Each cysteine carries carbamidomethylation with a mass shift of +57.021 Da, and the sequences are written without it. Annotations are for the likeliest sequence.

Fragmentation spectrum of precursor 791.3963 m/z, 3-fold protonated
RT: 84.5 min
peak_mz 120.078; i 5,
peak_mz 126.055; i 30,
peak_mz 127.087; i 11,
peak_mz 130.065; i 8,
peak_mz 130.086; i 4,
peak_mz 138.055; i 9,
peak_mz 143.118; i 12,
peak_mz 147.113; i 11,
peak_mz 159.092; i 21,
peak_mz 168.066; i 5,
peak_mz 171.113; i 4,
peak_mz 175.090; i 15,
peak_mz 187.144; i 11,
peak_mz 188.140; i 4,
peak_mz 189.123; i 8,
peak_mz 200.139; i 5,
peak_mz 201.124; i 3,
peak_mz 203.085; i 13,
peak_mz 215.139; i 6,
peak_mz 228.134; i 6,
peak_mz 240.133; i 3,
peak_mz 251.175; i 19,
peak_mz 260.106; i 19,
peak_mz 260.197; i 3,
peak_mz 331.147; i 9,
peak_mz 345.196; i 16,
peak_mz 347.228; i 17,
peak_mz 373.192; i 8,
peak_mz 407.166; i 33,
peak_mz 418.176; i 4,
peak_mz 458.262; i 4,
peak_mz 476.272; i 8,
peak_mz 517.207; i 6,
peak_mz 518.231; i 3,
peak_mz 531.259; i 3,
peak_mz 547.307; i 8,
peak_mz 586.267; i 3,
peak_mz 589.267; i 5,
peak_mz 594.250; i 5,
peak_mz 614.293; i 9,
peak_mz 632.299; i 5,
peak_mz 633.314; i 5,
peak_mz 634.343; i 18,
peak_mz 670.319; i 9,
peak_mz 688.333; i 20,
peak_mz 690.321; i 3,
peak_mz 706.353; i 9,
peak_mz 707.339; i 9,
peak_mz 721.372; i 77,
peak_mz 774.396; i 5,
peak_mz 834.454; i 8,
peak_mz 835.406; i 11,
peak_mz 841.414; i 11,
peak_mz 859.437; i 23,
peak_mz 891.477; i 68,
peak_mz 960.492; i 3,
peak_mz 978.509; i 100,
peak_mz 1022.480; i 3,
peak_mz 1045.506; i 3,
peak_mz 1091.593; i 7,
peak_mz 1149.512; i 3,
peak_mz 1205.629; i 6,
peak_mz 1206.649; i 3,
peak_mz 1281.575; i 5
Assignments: 147.113: y1 | 260.197: y2 | 347.228: y3 | 476.272: y4 | 547.307: y5 | 634.343: y6 | 721.372: y7 | 834.454: y8 | 891.477: y9 | 978.509: y10 | 1091.593: y11 | 1205.629: y12 | 203.085: b2 | 260.106: b3 | 373.192: b4 | 589.267: b6 | 688.333: b7 | 835.406: b8 | 1281.575: b13 | 130.086: y1-17 | 458.262: y4-18 | 960.492: y10-18 | 670.319: b7-18 | 175.090: a2 | 345.196: a4 | 143.118: int GI-28 | 171.113: int GI | 187.144: int IT-28 | 200.139: int NL-28 | 201.124: int LS | 215.139: int IT | 228.134: int NL
Assignment: AMGITDVFSSSANLSGISSAESLK, 99%
PTMs: none
Molecular formula: C100H166N26O38S
Monoisotopic mass: 2371.1577 Da
Precursor mass error: +3.9 ppm
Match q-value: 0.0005
From protein: Ovalbumin (SERPINB14, P01012)
Location: 300-323
Taxon: Gallus gallus
Peptide ends: one end was not made by the enzyme
Order not fixed by the main ion series: A1-M2, T5-D6, S9-A12

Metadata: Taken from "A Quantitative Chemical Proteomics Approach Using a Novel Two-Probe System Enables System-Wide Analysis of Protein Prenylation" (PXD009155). The study's record names Homo sapiens and Mus musculus. The study develops two clickable isoprenoid analogues (YnF and YnGG) to enrich and quantify prenylated proteins in living cells by chemical proteomics. Designs include probe labelling with click chemistry and pull-down, inhibitor treatments such as the farnesyl transferase inhibitor Tipifarnib at several doses, and a Rep-1 knockout disease model for Choroideremia. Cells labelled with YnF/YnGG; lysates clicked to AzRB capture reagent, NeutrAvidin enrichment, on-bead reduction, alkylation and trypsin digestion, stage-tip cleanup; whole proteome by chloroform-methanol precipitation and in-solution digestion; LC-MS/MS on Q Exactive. Digestion was done with trypsin. Source instrument: Q Exactive.